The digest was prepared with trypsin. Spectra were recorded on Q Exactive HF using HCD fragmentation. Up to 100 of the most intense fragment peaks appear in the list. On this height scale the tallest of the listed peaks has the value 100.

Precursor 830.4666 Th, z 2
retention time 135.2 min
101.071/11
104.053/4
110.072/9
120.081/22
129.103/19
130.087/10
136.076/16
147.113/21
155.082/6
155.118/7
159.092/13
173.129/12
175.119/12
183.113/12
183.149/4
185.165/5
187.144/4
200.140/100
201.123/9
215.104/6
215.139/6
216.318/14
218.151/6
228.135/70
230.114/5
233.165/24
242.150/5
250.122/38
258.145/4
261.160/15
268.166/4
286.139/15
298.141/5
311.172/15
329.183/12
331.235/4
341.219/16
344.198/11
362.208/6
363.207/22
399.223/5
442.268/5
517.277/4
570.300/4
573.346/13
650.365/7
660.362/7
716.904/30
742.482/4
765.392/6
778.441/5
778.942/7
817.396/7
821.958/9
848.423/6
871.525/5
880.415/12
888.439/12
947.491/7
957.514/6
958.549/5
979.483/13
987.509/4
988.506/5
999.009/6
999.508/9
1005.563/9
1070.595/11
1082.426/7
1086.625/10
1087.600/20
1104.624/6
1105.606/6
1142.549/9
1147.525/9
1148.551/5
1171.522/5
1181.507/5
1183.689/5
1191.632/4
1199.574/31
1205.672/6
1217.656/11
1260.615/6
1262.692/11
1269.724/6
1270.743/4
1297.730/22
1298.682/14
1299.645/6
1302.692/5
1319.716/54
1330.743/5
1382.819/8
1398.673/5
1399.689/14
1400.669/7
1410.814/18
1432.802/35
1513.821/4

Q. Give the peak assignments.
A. y1 +K (147.113), y2 +C (250.122), y3 +I (363.207), y5 +PI (573.346), y8 +FRE (1005.563), y9 +V (1104.624), y10 +T (1205.672), y11 +G (1262.692), y12 +G (1319.716), y12^2+ (660.362), y13 +L (1432.802), y13^2+ (716.904), b2 +NI (228.135), b3 +L (341.219), b9 (958.549), b10 +E (1087.600), b12 +PI (1297.730), b13 +I (1410.814), b14 +C (1513.821), y1-H2O (129.103), y1-NH3 (130.087), y9-H2O (1086.625), y12-NH3 (1302.692), a2 (200.140), a13 (1382.819), prec-NH3^2+ (821.958), int TV-CO (173.129), int TV-H2O (183.113), int TV (201.123), int GTV (258.145), int LGGT (329.183), imm F (120.081)

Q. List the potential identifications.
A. NILGGTVFREPIICK (prob. 99%)

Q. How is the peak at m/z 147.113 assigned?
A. The annotation at m/z 147.113 is y1, which stands for the last residue (K), charge 1+.

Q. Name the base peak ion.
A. The ion at m/z 200.140 is a2, corresponding to the first 2 residues (NI), charge 1+, minus CO.